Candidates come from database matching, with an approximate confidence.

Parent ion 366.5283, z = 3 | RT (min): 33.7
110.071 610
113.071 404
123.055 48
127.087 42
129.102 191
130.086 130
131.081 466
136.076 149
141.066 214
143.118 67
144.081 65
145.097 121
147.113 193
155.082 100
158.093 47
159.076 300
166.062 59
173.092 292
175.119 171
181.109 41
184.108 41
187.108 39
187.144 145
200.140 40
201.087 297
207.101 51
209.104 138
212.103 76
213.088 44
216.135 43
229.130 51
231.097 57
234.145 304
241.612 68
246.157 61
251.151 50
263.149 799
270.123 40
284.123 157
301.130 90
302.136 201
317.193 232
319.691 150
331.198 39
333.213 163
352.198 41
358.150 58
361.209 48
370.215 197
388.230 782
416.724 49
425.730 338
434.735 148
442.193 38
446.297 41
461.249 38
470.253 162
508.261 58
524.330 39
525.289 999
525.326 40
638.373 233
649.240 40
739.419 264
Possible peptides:
1. GTAETIHAAAR (0.99)
Error: +0.5 ppm
Intensity explained: 75%
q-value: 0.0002
Source protein: 2-oxoglutarate oxidoreductase (GQ588_09200, A0A857DIN1)
Position in protein: 101-111
Taxon: Dehalobacter restrictus
Observed mass: 1096.563 Da
Cleavage: one end was not made by the enzyme
Order not fixed by the main ion series: G1-T2
Peaks accounted for: y1 = 175.119; y2 = 246.157; y3 = 317.193; y4 = 388.230; y5 = 525.289; y5^2 = 263.149; y6 = 638.373; y6^2 = 319.691; y7 = 739.419; y7^2 = 370.215; y8^2 = 434.735; y9^2 = 470.253; b2 = 159.076; y1-17 = 158.093; y2-17 = 229.130; y5-17 = 508.261; y7-18^2 = 361.209; y8-18^2 = 425.730; y9-18^2 = 461.249; b2-18 = 141.066; b3-18 = 212.103; b5-18 = 442.193; a2 = 131.081; internal TA-28 = 145.097; internal TA-18 = 155.082; internal TA = 173.092; internal HA-28 = 181.109; internal AE = 201.087; internal HA = 209.104; internal ET-18 = 213.088; internal ET = 231.097; internal IH = 251.151; internal TAE-18 = 284.123; internal TAE = 302.136; internal TIH = 352.198; imm. H = 110.071

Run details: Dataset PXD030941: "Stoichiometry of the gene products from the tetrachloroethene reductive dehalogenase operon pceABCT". The biological material was derived from Dehalobacter restrictus. Peptides were generated by digestion with trypsin. Note that the data were acquired on Orbitrap Exploris 480 with HCD fragmentation.